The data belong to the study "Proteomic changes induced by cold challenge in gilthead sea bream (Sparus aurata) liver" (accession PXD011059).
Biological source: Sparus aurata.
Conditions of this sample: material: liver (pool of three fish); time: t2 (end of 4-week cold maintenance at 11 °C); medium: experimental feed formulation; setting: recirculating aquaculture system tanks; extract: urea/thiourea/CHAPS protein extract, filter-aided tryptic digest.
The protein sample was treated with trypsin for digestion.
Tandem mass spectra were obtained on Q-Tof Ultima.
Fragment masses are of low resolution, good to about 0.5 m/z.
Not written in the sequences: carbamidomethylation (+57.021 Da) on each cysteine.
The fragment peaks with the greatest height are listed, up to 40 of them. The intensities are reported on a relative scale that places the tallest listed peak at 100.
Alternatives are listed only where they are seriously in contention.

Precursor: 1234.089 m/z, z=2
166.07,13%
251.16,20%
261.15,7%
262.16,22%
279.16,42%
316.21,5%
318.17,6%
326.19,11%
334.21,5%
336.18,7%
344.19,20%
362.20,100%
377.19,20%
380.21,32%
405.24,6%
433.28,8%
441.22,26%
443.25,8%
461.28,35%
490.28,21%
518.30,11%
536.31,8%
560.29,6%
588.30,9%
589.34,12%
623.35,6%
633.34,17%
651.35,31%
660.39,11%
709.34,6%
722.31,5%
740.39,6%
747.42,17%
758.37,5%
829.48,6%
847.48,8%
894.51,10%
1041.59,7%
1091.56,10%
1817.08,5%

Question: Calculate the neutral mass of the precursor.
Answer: 2466.163 Da, obtained as 2 × (m/z − 1.00728).

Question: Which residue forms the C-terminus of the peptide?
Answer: The residue is lysine (K).

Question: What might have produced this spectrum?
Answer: [+27.9949]-HITVGDPVEDFSTFFSAVIDDK (90%)

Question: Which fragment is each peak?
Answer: [(166.07, "b1"), (251.16, "a2"), (261.15, "b2-H2O"), (262.16, "y2"), (279.16, "b2"), (362.20, "b3-H2O"), (377.19, "y3"), (380.21, "b3"), (461.28, "b4-H2O"), (490.28, "y4"), (518.30, "b5-H2O"), (536.31, "b5"), (589.34, "y5"), (623.35, "a6"), (633.34, "b6-H2O"), (651.35, "b6"), (660.39, "y6"), (747.42, "y7"), (829.48, "b8-H2O"), (847.48, "b8"), (894.51, "y8"), (1041.59, "y9"), (1091.56, "b10"), (1817.08, "y16")]

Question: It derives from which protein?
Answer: L-glutamate gamma-semialdehyde dehydrogenase (ALDH4A1, A0A671VPN3), residues 155 to 176.

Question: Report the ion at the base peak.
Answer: The annotation at m/z 362.20 is b3-H2O, which stands for the first 3 residues (HIT), charge 1+ after loss of water.

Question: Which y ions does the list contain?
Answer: y2, y3, y4, y5, y6, y7, y8, y9 and y16.

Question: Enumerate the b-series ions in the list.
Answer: b1, b2, b3, b5, b6, b8 and b10.